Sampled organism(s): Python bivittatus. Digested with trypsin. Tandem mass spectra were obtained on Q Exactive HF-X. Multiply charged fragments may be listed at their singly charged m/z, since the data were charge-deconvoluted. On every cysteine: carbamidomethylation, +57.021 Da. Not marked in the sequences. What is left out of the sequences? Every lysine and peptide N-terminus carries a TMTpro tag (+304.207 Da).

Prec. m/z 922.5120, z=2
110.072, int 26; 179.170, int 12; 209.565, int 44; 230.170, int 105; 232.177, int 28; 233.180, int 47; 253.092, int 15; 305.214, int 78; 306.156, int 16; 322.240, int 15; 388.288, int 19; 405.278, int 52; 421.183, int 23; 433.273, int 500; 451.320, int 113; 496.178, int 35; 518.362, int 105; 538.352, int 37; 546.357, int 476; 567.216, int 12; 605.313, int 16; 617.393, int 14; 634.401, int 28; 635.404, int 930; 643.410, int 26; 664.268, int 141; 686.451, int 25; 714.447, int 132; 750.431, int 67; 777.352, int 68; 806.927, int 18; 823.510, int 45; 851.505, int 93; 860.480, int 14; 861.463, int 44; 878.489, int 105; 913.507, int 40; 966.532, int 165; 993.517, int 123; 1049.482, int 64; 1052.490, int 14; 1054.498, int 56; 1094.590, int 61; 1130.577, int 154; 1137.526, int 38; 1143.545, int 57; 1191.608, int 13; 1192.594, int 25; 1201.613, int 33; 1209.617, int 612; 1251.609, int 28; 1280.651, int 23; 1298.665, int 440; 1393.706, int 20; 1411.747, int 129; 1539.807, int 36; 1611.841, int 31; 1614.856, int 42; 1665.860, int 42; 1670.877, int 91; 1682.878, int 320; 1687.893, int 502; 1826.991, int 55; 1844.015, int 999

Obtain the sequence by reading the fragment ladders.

The precursor has m/z 922.5120 and charge 2+, which gives a neutral mass of 1843.009 Da.

y series, read from the C-terminus, starting from water plus a proton (19.018):
y1 451.320: +432.302 = K(+304.21)
y2 538.352: +87.032 = S
y3 635.404: +97.052 = P
y4 750.431: +115.027 = D
y5 878.489: +128.058 = Q
y6 993.517: +115.028 = D
y7 1130.577: +137.060 = H
y8 1201.613: +71.036 = A
y9 1298.665: +97.052 = P
y10 1411.747: +113.082 = L/I
The gap from the last y ion to the whole peptide (MH+) is 432.27, which corresponds to Q with the terminal +304.21

The b series goes from the N-terminus, and its starting value is a proton (1.007):
b1 433.273: +432.266 = Q with the terminal +304.21
b2 546.357: +113.084 = L/I
b3 643.410: +97.053 = P
b4 714.447: +71.037 = A
b5 851.505: +137.058 = H
b6 966.532: +115.027 = D
b7 1094.590: +128.058 = Q
b8 1209.617: +115.027 = D
b10 1393.706: +184.089 = a mass that would fit P + S
Subtract the last b ion from the whole peptide (MH+, less water): 432.30 = K(+304.21)

Sequence matched: QLPAHDQDPSK (theoretical mass 1843.009 Da). Telling L from I takes more than these masses.

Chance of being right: 99%
Explained peaks:
imm H	110.072
internal HD	253.092
tag ion	305.214
internal PAH	306.156
a1	405.278
internal PAHD	421.183
b1	433.273
y1	451.320
internal HDQD	496.178
a2	518.362
y2	538.352
b2	546.357
b8²⁺	605.313
y3-H2O	617.393
y3	635.404
b3	643.410
internal PAHDQD	664.268
a4	686.451
b4	714.447
y4	750.431
a5	823.510
b5	851.505
y5-H2O	860.480
y5-NH3	861.463
y5	878.489
prec-H2O²⁺	913.507
b6	966.532
y6	993.517
b7	1094.590
y7	1130.577
b8-H2O	1191.608
b8-NH3	1192.594
y8	1201.613
b8	1209.617
y9-H2O	1280.651
y9	1298.665
b10	1393.706
y10	1411.747
prec	1844.015